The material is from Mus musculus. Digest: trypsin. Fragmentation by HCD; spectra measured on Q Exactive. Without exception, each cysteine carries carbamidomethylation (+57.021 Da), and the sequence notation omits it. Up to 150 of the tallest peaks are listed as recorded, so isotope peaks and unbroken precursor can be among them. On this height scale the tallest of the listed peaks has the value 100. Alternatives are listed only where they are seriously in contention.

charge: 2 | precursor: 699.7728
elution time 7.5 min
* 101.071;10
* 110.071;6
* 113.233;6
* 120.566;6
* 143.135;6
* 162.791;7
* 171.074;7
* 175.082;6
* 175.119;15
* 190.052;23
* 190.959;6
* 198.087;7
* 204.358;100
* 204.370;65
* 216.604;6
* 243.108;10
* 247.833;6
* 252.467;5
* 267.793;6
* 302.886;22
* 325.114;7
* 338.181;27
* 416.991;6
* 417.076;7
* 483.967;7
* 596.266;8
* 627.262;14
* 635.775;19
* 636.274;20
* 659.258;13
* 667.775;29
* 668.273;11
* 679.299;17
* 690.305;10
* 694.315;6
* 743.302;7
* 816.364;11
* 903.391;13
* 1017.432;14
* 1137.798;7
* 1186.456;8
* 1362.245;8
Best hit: [+42.0106]-M[+15.9949]QNSHM[+15.9949]EEYR - 90%
Mods: acetylation on the N-terminus, oxidation on M1 and oxidation on M6
Elemental formula: C55H83N17O22S2
Theoretical neutral mass: 1397.5340 Da
Matched intensity: 32%
Backbone bonds with an ion: 5 of 9
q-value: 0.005
Protein: Pre-mRNA-processing factor 39 (Prpf39, Q8K2Z2)
Organism: Mus musculus
Precursor neutral mass: 1397.531 Da
Residues the ladder does not order: Q2-H5
Peak labels: 101.071 imm. Q; 110.071 imm. H; 175.119 y1; 190.052 b1; 338.181 y2; 596.266 y4; 667.775 precursor-CH4SO²⁺; 668.273 precursor-CH4SO²⁺ M+1; 679.299 y5-CH4SO; 743.302 y5; 816.364 y6-CH4SO; 903.391 y7-CH4SO; 1017.432 y8-CH4SO